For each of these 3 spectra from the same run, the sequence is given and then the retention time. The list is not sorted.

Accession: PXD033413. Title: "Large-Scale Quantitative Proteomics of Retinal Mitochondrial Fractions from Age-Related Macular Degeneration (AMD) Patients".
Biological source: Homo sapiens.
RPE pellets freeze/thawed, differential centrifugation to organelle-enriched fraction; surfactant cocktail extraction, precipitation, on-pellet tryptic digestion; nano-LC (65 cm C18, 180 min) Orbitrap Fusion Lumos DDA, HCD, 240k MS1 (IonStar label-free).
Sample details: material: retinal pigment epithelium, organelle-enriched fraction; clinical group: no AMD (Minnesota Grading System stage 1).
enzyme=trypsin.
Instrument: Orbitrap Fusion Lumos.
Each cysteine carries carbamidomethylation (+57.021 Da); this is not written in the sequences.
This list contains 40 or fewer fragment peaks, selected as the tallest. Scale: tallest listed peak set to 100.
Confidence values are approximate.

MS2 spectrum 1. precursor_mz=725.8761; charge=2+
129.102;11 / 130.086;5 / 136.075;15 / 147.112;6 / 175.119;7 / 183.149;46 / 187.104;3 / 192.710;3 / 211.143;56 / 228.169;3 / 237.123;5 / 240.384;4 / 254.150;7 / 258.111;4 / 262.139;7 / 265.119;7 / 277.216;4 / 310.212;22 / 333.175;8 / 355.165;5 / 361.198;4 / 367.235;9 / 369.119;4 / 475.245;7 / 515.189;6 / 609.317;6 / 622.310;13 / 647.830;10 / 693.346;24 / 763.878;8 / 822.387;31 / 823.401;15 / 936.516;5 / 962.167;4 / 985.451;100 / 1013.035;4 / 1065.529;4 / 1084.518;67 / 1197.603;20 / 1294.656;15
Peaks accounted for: [(129.10, "a2"), (136.08, "Imm-Y"), (175.12, "y1"), (183.15, "int. PL-CO"), (211.14, "int. PL"), (254.15, "b3"), (310.21, "int. VPL"), (361.20, "y2"), (367.24, "b4"), (475.25, "y3"), (622.31, "y4"), (647.83, "y10++"), (693.35, "y5"), (822.39, "y6"), (985.45, "y7"), (1084.52, "y8"), (1197.60, "y9"), (1294.66, "y10")]
Sequence: GVPLVYEAFNWR
Posterior probability: 0.99
Elution time: 130.3 minutes

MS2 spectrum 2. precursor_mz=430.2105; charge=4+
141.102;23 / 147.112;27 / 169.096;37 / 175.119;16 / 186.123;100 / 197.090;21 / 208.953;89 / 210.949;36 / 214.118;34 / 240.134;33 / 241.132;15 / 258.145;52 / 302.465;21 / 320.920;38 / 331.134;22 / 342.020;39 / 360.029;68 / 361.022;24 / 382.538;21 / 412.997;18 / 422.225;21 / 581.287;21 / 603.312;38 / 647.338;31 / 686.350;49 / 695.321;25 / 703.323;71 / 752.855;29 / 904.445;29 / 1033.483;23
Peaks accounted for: [(147.11, "y1"), (186.12, "a2"), (197.09, "b2-NH3"), (214.12, "b2"), (258.15, "y2-H2O"), (581.29, "y9++"), (647.34, "y5"), (703.32, "y11++"), (752.86, "y12++"), (904.45, "y7"), (1033.48, "y8")]
Sequence: VNVDEKEEQDQKEK
Posterior probability: 0.99
Elution time: 19.6 minutes

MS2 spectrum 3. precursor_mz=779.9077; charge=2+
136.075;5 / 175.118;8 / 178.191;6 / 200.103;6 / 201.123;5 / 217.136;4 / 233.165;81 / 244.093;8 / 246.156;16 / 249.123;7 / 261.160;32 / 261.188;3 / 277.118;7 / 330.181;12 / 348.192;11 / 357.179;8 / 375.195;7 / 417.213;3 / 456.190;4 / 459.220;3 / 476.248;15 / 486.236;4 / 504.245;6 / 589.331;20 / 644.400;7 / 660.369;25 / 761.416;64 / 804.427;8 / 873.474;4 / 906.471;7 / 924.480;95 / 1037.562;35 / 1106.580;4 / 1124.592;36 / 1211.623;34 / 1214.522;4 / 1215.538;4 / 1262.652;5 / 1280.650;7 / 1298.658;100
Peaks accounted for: [(136.08, "Imm-Y"), (175.12, "y1"), (201.12, "int. LS"), (233.17, "a2"), (246.16, "y2"), (261.16, "b2"), (330.18, "b3-H2O"), (348.19, "b3"), (375.20, "y3"), (417.21, "b4-H2O"), (459.22, "y4-NH3"), (476.25, "y4"), (504.25, "b5-H2O"), (589.33, "y5"), (660.37, "y6"), (761.42, "y7"), (906.47, "y8-H2O"), (924.48, "y8"), (1037.56, "y9"), (1106.58, "y10-H2O"), (1124.59, "y10"), (1211.62, "y11"), (1280.65, "y12-H2O"), (1298.66, "y12")]
Sequence: FLSSSLYTALTEAR
Posterior probability: 0.99
Elution time: 110.7 minutes